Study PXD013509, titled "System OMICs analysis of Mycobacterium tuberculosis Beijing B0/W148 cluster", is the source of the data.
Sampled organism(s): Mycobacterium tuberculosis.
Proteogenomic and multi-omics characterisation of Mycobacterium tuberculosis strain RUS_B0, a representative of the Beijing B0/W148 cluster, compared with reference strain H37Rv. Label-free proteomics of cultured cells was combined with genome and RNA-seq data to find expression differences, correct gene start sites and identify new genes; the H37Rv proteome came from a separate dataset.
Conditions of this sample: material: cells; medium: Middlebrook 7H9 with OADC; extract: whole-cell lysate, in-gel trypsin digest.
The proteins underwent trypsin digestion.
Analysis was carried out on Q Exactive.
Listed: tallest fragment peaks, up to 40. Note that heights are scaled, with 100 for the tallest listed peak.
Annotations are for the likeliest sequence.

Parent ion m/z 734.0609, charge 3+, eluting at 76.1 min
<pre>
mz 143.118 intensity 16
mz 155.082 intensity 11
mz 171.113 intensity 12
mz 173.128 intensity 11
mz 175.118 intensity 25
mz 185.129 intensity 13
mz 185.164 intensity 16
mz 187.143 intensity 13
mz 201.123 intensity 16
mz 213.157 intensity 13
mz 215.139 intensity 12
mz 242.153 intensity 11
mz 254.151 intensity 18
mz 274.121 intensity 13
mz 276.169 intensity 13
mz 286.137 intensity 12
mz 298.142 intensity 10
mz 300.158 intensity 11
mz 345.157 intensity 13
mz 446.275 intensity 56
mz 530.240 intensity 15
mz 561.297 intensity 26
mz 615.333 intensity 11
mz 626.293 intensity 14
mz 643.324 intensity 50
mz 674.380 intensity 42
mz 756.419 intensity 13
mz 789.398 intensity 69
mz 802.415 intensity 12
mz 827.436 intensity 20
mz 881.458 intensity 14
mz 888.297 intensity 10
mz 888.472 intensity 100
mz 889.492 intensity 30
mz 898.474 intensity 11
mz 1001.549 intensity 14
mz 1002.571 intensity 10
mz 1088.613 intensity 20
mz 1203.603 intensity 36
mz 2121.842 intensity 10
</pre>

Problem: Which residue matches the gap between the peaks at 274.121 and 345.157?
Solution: Measured gap 71.036 versus residue mass 71.037: a match to alanine (A).

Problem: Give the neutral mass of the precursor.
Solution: It comes to 2199.161 Da, via (m/z − 1.00728) × 3.

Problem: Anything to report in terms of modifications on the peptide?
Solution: Reportable modification: yes; carbamidomethylation on C2.

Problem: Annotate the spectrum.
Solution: 175.12: y_1; 276.17: y_2; 446.28: y_4; 561.30: y_5; 674.38: y_6; 789.40: y_7; 888.47: y_8; 1001.55: y_9; 1088.61: y_10; 1203.60: y_11; 274.12: b_2; 345.16: b_3; 643.32: b_6; 756.42: b_7; 827.44: b_8; 898.47: b_9; 626.29: b_6-NH3; 881.46: b_9-NH3; 143.12: int AV-CO; 171.11: int AV; 173.13: int SL-CO; 185.13: int AL; 185.16: int LV-CO; 201.12: int SL; 213.16: int LV; 286.14: int AVD

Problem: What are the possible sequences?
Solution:
1. IC[+57.0215]ALNALAAVDSLVDLDAVTR | 0.99

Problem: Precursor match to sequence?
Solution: Using the theoretical m/z of 734.0596, one obtains an error of +1.8 ppm.